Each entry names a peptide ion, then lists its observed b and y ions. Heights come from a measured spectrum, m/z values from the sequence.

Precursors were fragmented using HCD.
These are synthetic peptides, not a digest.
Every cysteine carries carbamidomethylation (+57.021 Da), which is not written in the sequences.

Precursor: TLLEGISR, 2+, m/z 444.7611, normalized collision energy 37
175.119=24.2 [y1] 215.139=65.4 [b2] 262.151=8.2 [y2] 328.223=2.0 [b3] 375.235=3.8 [y3] 432.257=75.7 [y4]
457.266=0.3 [b4] 561.299=65.2 [y5] 674.383=100.0 [y6] 787.467=3.9 [y7]

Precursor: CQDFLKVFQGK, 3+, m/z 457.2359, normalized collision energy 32
147.113=27.6 [y1] 204.134=35.1 [y2] 289.096=26.2 [b2] 332.193=29.1 [y3] 353.716=27.9 [y6^2] 404.123=49.5 [b3]
410.258=19.8 [y7^2] 479.261=100.0 [y4] 483.792=19.8 [y8^2] 541.306=44.8 [y9^2] 551.192=26.6 [b4] 578.330=95.3 [y5]
605.335=15.6 [y10^2] 664.276=6.0 [b5] 706.425=53.3 [y6] 819.509=6.4 [y7]

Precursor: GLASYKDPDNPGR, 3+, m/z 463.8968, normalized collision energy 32
165.100=4.0 [y3^2] 171.113=40.0 [b2] 175.119=5.4 [y1] 232.140=3.5 [y2] 242.150=5.9 [b3] 328.162=4.5 [y6^2]
329.193=26.9 [y3] 385.675=1.0 [y7^2] 443.236=33.2 [y4] 449.723=19.3 [y8^2] 531.249=9.6 [b10^2] 531.254=9.6 [y9^2]
558.263=4.9 [y5] 574.770=13.6 [y10^2] 610.289=24.8 [y11^2] 655.316=100.0 [y6] 735.367=2.1 [b7] 770.343=38.2 [y7]
898.438=10.2 [y8] 947.447=1.0 [b9] 1061.490=2.1 [b10] 1061.501=2.1 [y9]

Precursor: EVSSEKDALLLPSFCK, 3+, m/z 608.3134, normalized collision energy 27
147.113=4.5 [y1] 229.118=3.9 [b2] 307.143=4.2 [y2] 316.150=0.5 [b3] 319.652=32.2 [y5^2] 376.194=6.2 [y6^2]
423.696=0.5 [b8^2] 454.212=4.8 [y3] 480.238=3.5 [b9^2] 532.225=0.6 [b5] 536.780=2.8 [b10^2] 541.244=7.7 [y4]
593.322=0.5 [b11^2] 638.297=100.0 [y5] 646.358=1.4 [y11^2] 660.320=1.0 [b6] 751.381=15.5 [y6] 754.395=1.2 [y13^2]
775.347=0.8 [b7] 797.911=14.1 [y14^2] 846.384=5.8 [b8] 864.465=7.8 [y7] 959.468=19.3 [b9] 977.549=0.6 [y8]
1072.552=20.6 [b10] 1185.636=3.5 [b11]

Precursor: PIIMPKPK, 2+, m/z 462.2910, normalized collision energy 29
147.113=16.8 [y1] 211.144=60.9 [b2] 244.166=36.7 [y2] 324.228=22.2 [b3] 372.261=5.9 [y3] 389.238=9.4 [b7^2]
455.269=4.4 [b4] 469.313=51.1 [y4] 600.354=35.0 [y5] 680.416=1.1 [b6] 713.438=100.0 [y6] 826.522=24.7 [y7]

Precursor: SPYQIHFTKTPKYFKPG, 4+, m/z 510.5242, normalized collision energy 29
173.092=45.6 [y2] 185.092=17.5 [b2] 247.143=2.6 [y6^3] 301.187=2.5 [y3] 306.163=6.4 [y5^2] 348.155=2.1 [b3]
363.682=4.8 [b6^2] 418.737=10.1 [y7^2] 438.580=2.4 [y11^3] 448.255=10.4 [y4] 469.261=4.7 [y8^2] 476.214=2.7 [b4]
476.926=4.4 [b12^3] 484.266=21.7 [y12^3] 521.961=7.9 [y13^3] 533.308=3.4 [y9^2] 564.647=8.6 [y14^3] 583.832=6.5 [y10^2]
602.311=3.2 [b10^2] 611.319=10.7 [y5] 619.002=100.0 [y15^3] 623.002=2.7 [b15^3] 651.352=47.3 [y16^3] 657.366=14.7 [y11^2]
725.896=13.2 [y12^2] 782.438=5.0 [y13^2] 836.466=4.8 [y7] 846.467=5.8 [y14^2]

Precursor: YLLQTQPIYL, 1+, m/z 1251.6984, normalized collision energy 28
277.155=100.0 [b2] 295.165=53.3 [y2] 390.239=36.2 [b3] 408.249=4.8 [y3] 505.302=80.8 [y4] 518.297=32.5 [b4]
619.345=33.8 [b5] 633.361=9.3 [y5] 747.404=24.1 [b6] 844.456=12.0 [b7] 957.540=4.8 [b8] 1120.604=3.0 [b9]

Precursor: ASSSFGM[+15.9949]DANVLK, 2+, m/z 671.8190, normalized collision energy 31
147.113=40.8 [y1] 159.076=34.4 [b2] 260.197=36.9 [y2] 359.265=9.4 [y3] 432.218=5.1 [y8^2] 505.752=33.4 [y9^2]
544.345=15.7 [y5] 549.268=13.9 [y10^2] 636.300=5.9 [y12^2] 659.372=32.6 [y6] 806.408=21.0 [y7] 863.429=100.0 [y8]
1010.498=36.0 [y9] 1097.530=24.3 [y10] 1184.562=9.6 [y11]

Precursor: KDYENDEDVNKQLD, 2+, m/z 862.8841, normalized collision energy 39
134.045=63.4 [y1] 244.129=81.6 [b2] 247.129=15.0 [y2] 375.187=10.4 [y3] 407.193=46.9 [b3] 503.282=27.9 [y4]
536.235=39.3 [b4] 617.325=9.3 [y5] 650.278=20.9 [b5] 675.794=6.9 [b11^2] 739.823=9.2 [b12^2] 765.305=56.2 [b6]
894.348=21.3 [b7] 1009.375=100.0 [b8] 1108.443=24.9 [b9] 1222.486=16.6 [b10] 1350.581=7.3 [b11]

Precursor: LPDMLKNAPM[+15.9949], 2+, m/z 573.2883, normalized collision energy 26
166.053=11.9 [y1] 211.144=6.8 [b2] 263.106=35.1 [y2] 326.171=6.2 [b3] 334.143=4.2 [y3] 410.706=0.5 [y7^2]
448.186=2.0 [y4] 457.212=7.7 [b4] 468.220=0.8 [y8^2] 490.765=5.6 [b9^2] 516.746=100.0 [y9^2] 570.296=4.7 [b5]
576.281=11.7 [y5] 689.365=12.0 [y6] 698.391=2.0 [b6] 812.433=1.9 [b7] 820.406=8.8 [y7] 883.471=20.7 [b8]
935.432=20.8 [y8] 980.523=4.4 [b9] 1032.485=7.2 [y9]

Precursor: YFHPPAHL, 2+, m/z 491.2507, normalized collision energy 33
132.102=4.7 [y1] 219.129=1.7 [y4^2] 267.655=4.9 [y5^2] 269.161=15.9 [y2] 311.139=2.1 [b2] 336.185=20.2 [y6^2]
340.198=3.4 [y3] 409.719=1.1 [y7^2] 425.703=1.1 [b7^2] 437.251=17.3 [y4] 448.198=29.9 [b3] 534.303=100.0 [y5]
545.251=1.0 [b4] 642.303=0.8 [b5] 671.362=6.6 [y6] 713.341=9.1 [b6] 850.399=1.3 [b7]

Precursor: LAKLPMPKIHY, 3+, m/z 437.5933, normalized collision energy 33
182.081=16.0 [y1] 185.128=12.3 [b2] 262.184=9.2 [b5^2] 313.223=30.0 [b3] 319.140=55.5 [y2] 329.190=19.1 [y5^2]
394.710=2.6 [y6^2] 426.307=31.1 [b4] 432.224=17.8 [y3] 443.236=30.4 [y7^2] 499.778=14.6 [y8^2] 523.360=19.2 [b5]
560.319=10.4 [y4] 563.826=6.3 [y9^2] 599.344=7.0 [y10^2] 654.401=3.4 [b6] 657.372=100.0 [y5] 788.412=9.7 [y6]
879.548=0.9 [b8] 885.465=56.4 [y7] 998.549=8.6 [y8]

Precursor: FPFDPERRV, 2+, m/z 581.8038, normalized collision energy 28
245.128=8.5 [b2] 274.187=2.6 [y2] 328.696=100.0 [y5^2] 386.209=4.9 [y6^2] 392.197=2.9 [b3] 430.288=21.0 [y3]
459.743=4.1 [y7^2] 507.224=53.2 [b4] 508.270=9.6 [y8^2] 523.264=8.8 [b8^2] 656.384=51.6 [y5] 733.319=15.7 [b6]
771.411=1.8 [y6] 889.420=2.2 [b7] 918.479=4.7 [y7]